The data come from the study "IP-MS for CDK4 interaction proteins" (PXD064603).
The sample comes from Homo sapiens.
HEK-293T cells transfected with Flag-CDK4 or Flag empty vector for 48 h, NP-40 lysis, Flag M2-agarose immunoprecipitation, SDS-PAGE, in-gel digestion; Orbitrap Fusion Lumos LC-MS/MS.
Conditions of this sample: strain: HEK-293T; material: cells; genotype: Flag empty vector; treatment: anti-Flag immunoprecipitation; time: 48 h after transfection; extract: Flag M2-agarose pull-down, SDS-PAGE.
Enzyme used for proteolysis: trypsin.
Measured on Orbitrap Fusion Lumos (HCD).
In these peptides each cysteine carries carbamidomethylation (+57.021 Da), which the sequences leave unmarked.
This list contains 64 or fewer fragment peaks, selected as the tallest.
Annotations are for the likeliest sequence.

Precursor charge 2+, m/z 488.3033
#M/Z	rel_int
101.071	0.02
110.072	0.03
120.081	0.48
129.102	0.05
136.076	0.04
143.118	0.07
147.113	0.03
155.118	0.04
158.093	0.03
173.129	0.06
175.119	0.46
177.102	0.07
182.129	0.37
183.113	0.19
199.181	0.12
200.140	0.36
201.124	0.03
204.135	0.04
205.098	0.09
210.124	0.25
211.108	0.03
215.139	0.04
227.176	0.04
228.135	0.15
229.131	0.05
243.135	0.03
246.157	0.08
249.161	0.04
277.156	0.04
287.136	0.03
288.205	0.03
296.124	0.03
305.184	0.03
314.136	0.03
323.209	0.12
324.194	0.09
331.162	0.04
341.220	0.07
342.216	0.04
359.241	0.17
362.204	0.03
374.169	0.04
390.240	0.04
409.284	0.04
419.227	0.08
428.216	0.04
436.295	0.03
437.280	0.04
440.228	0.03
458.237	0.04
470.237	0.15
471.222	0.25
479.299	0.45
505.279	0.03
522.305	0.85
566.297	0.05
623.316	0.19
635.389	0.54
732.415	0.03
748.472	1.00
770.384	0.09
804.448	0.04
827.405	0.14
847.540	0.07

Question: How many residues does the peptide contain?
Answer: 8 residues in total.

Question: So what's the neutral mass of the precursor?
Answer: 974.592 Da. Working: subtract the proton mass 1.00728 from the m/z, then multiply by 2.

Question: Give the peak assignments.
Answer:
- 175.119: y1
- 246.157: y2
- 359.241: y3
- 522.305: y4
- 635.389: y5
- 748.472: y6
- 847.540: y7
- 228.135: b2
- 341.220: b3
- 158.093: y1-NH3
- 229.131: y2-NH3
- 342.216: y3-NH3
- 505.279: y4-NH3
- 210.124: b2-H2O
- 211.108: b2-NH3
- 323.209: b3-H2O
- 324.194: b3-NH3
- 436.295: b4-H2O
- 437.280: b4-NH3
- 101.071: a1
- 200.140: a2
- 479.299: precursor-H2O++
- 199.181: internal LI-CO
- 227.176: internal LI
- 249.161: internal IY-CO
- 277.156: internal IY
- 390.240: internal LIY
- 136.076: imm Y

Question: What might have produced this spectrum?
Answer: QVLIYLAR - high

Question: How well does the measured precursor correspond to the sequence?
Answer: Theory gives m/z 488.3029; the error is then +0.8 ppm.

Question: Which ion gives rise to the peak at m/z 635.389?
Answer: mz=635.389; ion=y5; description=the last 5 residues (IYLAR), charge 1+